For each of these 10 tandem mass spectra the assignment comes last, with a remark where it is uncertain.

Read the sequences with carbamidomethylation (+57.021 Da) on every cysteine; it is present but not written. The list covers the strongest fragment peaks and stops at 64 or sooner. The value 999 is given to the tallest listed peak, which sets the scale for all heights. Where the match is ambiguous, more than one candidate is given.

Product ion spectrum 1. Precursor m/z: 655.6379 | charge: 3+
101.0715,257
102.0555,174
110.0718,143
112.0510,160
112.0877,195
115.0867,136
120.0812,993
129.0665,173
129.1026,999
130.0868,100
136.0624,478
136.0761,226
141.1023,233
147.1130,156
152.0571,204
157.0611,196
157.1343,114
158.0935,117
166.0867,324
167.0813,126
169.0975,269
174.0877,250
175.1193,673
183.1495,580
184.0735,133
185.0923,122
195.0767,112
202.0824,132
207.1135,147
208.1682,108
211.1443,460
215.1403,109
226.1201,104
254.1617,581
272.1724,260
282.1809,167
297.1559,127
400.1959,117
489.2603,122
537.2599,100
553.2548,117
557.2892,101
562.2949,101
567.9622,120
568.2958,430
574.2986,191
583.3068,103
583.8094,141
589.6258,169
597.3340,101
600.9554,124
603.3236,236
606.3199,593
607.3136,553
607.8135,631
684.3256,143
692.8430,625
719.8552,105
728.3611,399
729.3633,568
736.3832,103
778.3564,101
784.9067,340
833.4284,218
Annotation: nothing assigned
Peptide matches: none found

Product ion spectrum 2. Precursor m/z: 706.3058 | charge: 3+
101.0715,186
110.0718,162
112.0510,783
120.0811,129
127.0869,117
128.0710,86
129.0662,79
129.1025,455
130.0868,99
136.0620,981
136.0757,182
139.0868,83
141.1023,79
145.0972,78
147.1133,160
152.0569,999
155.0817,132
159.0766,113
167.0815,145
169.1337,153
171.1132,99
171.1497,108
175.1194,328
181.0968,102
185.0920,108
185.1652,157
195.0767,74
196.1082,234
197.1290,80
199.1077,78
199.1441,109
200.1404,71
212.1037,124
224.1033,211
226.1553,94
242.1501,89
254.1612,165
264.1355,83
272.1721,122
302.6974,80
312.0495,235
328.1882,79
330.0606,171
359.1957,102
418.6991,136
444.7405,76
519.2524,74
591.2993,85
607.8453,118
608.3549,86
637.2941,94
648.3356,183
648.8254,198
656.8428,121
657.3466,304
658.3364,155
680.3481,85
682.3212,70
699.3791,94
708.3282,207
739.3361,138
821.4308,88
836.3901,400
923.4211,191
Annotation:
175.12	y1 +R
519.25	y4 +ENT
682.32	y5 +Y
739.34	y6 +G
836.39	y7 +P
418.70	y7++
923.42	y8 +S
224.10	b3-H3PO4
637.29	b8-H3PO4
708.33	b9-H3PO4
101.07	imm. Q
136.08	imm. Y
Peptide matches:
1. GS(ph)PPTASGALQM(ox)SPGYENTR (70%)
2. GSPPTAS(ph)GALQM(ox)SPGYENTR (20%)
3. GSPPT(ph)ASGALQM(ox)SPGYENTR (5%)
The site of the modification is ambiguous.

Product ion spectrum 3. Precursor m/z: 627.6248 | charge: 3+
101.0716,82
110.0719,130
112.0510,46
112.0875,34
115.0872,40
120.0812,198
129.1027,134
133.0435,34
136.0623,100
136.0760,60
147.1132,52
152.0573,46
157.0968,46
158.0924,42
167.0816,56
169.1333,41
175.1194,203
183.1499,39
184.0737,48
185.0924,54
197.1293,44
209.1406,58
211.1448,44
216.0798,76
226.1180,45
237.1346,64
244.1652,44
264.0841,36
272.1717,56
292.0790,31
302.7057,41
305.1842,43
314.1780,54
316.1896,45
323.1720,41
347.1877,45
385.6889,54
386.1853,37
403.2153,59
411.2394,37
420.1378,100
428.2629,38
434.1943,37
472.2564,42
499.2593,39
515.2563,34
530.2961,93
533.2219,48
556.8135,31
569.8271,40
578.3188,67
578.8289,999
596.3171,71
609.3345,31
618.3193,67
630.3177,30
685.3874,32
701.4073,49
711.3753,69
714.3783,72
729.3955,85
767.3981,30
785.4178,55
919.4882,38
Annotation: nothing assigned
Peptide matches: no reliable match

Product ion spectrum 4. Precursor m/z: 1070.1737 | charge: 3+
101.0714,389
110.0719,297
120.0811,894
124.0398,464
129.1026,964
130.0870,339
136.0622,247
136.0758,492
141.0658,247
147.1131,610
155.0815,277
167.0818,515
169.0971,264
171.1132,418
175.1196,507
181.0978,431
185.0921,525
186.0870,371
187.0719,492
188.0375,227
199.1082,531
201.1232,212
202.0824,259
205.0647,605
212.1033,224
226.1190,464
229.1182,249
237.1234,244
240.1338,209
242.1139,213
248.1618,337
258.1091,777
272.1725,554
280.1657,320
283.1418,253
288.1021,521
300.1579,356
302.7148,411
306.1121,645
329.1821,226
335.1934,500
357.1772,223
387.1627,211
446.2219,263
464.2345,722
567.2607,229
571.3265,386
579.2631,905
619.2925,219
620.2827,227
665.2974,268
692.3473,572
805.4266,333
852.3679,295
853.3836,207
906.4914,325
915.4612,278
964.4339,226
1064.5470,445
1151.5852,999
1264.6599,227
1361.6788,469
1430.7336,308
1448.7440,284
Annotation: nothing assigned
Peptide matches: unassigned

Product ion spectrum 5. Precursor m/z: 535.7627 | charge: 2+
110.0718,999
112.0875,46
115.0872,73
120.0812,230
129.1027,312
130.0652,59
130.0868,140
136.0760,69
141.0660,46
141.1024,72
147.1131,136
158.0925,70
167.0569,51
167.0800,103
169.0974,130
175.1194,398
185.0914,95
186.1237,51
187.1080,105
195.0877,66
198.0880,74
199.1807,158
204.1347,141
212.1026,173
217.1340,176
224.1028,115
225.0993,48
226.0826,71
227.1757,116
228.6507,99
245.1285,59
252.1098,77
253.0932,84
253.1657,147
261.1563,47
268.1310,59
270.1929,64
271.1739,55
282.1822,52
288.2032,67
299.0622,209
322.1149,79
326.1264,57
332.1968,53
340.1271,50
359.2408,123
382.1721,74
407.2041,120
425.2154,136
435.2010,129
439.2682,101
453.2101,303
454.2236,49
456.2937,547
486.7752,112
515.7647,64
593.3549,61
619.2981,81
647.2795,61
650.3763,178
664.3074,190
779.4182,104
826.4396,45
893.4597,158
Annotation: nothing assigned
Peptide matches: none found

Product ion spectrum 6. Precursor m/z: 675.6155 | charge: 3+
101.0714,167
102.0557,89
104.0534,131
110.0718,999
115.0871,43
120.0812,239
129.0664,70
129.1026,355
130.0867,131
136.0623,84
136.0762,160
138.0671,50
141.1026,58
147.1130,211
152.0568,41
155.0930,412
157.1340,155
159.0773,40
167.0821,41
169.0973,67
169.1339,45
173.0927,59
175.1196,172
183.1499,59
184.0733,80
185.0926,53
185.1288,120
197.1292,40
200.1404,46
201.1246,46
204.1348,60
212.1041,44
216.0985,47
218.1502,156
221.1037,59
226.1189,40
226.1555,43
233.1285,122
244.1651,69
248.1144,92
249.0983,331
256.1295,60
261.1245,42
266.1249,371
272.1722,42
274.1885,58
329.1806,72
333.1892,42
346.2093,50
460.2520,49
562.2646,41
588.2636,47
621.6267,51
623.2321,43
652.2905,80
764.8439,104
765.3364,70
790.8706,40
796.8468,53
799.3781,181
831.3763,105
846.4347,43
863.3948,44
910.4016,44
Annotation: nothing assigned
Peptide matches: none found

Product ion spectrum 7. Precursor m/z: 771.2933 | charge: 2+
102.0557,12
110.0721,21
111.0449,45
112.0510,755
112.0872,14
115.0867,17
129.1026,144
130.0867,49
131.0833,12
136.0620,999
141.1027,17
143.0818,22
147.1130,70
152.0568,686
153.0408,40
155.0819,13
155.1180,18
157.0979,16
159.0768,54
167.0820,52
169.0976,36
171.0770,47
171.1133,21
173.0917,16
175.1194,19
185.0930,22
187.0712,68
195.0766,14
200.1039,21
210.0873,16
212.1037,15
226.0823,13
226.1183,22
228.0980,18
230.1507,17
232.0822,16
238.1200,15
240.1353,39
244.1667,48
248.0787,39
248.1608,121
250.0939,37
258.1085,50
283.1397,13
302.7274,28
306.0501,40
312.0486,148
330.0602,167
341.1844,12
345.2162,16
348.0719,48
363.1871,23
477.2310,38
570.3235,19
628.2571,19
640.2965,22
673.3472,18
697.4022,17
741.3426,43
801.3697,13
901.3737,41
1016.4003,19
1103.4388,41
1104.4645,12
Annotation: nothing assigned
Peptide matches: no reliable match

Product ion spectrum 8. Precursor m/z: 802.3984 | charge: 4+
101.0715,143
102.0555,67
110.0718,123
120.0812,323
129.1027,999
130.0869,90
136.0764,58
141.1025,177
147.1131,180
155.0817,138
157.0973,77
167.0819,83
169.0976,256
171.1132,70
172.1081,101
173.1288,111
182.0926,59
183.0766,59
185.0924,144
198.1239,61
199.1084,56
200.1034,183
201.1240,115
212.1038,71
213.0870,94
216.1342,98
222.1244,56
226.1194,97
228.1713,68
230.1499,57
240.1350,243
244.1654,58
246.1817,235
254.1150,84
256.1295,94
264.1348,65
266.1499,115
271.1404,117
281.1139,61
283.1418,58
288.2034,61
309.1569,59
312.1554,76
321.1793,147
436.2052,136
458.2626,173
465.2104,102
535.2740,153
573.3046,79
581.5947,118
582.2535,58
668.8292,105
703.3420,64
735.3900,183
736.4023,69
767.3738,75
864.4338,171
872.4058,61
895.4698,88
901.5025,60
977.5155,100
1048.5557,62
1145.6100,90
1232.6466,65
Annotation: nothing assigned
Peptide matches: not identified

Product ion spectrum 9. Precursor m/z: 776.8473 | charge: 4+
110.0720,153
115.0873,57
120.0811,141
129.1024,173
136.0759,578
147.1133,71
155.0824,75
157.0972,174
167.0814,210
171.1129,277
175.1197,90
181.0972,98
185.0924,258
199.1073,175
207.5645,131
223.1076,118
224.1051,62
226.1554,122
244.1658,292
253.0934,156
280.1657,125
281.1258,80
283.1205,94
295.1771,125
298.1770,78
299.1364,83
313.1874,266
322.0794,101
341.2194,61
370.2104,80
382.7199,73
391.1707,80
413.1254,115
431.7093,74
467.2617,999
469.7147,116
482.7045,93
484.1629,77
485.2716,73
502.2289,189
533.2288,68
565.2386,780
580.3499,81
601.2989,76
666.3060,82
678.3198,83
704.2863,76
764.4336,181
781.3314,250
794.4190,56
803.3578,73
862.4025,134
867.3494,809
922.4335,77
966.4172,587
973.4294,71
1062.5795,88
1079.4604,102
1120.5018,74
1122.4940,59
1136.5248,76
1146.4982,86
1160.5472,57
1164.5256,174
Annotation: nothing assigned
Peptide matches: no reliable match

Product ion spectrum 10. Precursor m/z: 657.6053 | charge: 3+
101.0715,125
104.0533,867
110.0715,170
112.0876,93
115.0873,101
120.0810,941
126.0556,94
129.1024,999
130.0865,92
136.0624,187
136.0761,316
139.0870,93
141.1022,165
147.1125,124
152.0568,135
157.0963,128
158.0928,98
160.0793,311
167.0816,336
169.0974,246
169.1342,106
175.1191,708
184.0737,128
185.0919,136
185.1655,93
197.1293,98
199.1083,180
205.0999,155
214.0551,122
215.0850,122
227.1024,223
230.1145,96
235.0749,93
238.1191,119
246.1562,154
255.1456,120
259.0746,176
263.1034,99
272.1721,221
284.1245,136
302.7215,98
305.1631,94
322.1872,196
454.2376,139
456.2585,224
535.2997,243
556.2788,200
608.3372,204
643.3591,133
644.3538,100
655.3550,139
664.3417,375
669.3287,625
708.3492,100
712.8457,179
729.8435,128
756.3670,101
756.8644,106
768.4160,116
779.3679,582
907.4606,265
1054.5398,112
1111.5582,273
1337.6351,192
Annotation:
175.12	y1 +R
322.19	y2 +F
535.30	y4 +NV
664.34	y5 +E
779.37	y6 +D
907.46	y7 +K
454.24	y7++
1054.54	y8 +F
1111.56	y9 +G
556.28	y9++
1337.64	y11 +PE
669.33	y11++
712.85	y12++ +S
756.37	y13++ +S
158.09	y1-NH3
305.16	y2-NH3
215.09	b2-H3PO4
157.10	internal-SP-CO
167.08	internal-SP-H2O
185.09	internal-SP
199.11	internal-PE-CO
205.10	internal-GF
227.10	internal-PE
235.07	internal-M(ox)S
284.12	internal-PEG
104.05	imm. M
112.09	imm. R-NH3
120.08	imm. F
756.86	y13++ isotope
Peptide matches:
1. MT(ph)M(ox)SSPEGFKDENVFR (80%)
2. M(ox)T(ph)MSSPEGFKDENVFR (15%)
The site of the modification is ambiguous.

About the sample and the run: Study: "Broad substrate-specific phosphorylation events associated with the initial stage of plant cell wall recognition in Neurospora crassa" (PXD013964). Source species: Neurospora crassa. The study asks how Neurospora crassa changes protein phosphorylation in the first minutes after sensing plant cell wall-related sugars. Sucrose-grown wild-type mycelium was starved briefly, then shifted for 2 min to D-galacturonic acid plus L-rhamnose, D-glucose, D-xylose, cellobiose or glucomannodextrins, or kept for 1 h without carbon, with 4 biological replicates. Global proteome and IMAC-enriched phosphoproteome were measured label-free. Run on Q Exactive.